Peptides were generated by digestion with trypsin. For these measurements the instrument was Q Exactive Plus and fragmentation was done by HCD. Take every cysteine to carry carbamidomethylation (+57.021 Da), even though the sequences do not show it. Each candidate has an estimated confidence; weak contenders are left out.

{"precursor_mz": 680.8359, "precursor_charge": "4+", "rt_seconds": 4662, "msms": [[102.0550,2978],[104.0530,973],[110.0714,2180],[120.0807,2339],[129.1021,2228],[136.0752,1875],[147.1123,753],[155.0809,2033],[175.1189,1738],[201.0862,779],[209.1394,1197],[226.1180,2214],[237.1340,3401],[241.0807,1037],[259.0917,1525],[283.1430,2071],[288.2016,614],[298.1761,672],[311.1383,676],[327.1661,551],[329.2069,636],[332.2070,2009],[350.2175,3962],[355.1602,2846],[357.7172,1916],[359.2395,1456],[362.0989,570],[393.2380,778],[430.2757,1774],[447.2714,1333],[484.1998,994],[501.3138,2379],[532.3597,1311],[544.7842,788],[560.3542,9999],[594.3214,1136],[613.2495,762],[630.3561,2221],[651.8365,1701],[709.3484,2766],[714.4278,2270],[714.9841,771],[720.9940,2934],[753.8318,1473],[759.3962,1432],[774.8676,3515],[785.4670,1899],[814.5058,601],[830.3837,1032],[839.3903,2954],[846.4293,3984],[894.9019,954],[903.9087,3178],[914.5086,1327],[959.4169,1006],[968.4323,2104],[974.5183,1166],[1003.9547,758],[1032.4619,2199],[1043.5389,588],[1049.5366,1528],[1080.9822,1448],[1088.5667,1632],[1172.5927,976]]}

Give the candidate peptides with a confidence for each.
{"HVLPLPGAEEEMDDVNKSEEAAAIR": "99%"}

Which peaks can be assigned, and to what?
b5 = 560.3542, y8 = 846.4293, b3 = 350.2175, y14(2+) = 774.8676, b2 = 237.1340, y16(2+) = 903.9087, immonium E = 102.0550, y15(2+) = 839.3903, y20(3+) = 720.9940, int PGAE = 355.1602, y13(2+) = 709.3484, y5 = 501.3138, b7 = 714.4278, y6 = 630.3561, int PGA = 226.1180, y19(2+) = 1032.4619, immonium H = 110.0714, y17(2+) = 968.4323, int PG = 155.0809, b3-18 = 332.2070, b7(2+) = 357.7172, b8 = 785.4670, y4 = 430.2757, y1 = 175.1189, y12(2+) = 651.8365, y10 = 1088.5667, int EE = 259.0917, y3 = 359.2395, y20(2+) = 1080.9822, y7 = 759.3962, b4 = 447.2714, b9 = 914.5086, a5 = 532.3597, a2 = 209.1394, y9 = 974.5183, y11(2+) = 594.3214, int EE-18 = 241.0807, y15-18(2+) = 830.3837, int PGAEE = 484.1998, b11 = 1172.5927, immonium M = 104.0530, y16-18(2+) = 894.9019, y10(2+) = 544.7842, int AE = 201.0862, b8(2+) = 393.2380, int PGAEEE = 613.2495, y18(2+) = 1003.9547, b6(2+) = 329.2069, y2 = 288.2016, int MDD = 362.0989

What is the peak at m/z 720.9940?
You are looking at y20(3+) at m/z 720.9940, which corresponds to the last 20 residues (PGAEEEMDDVNKSEEAAAIR), charge 3+.